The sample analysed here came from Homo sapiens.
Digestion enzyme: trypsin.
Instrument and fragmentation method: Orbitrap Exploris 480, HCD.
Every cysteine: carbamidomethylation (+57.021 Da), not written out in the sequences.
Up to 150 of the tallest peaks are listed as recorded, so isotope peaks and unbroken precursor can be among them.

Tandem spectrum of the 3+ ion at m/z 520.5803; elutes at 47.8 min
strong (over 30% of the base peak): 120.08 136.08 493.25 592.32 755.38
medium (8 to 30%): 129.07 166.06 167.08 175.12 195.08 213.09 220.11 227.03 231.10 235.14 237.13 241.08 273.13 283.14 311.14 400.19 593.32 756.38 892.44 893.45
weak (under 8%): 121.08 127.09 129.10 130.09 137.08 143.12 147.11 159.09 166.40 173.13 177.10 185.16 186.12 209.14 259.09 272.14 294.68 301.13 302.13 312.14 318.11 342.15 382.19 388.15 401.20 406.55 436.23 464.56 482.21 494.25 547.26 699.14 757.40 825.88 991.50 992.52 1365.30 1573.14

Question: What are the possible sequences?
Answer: EEFYVHYVGFNR (almost certain, 99%)

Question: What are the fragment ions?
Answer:
- imm. F, 120.08
- imm. F isotope, 121.08
- imm. Y, 136.08
- imm. Y isotope, 137.08
- y1, 175.12
- internal VH-CO, 209.14
- a2, 231.10
- internal VH, 237.13
- b2-H2O, 241.08
- b2, 259.09
- y2-NH3, 272.14
- internal HY-CO, 273.13
- internal FY-CO, 283.14
- internal HY, 301.13
- internal HY isotope, 302.13
- internal FY, 311.14
- b3-H2O, 388.15
- internal YVH, 400.19
- internal YVH isotope, 401.20
- y3, 436.23
- y4, 493.25
- y4 isotope, 494.25
- internal FYVH, 547.26
- y5, 592.32
- y5 isotope, 593.32
- y6, 755.38
- y6 isotope, 756.38
- y7, 892.44
- y7 isotope, 893.45
- y8, 991.50

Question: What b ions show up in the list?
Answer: b2.

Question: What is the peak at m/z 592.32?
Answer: m/z 592.32 represents y5, namely the last 5 residues (VGFNR), charge 1+.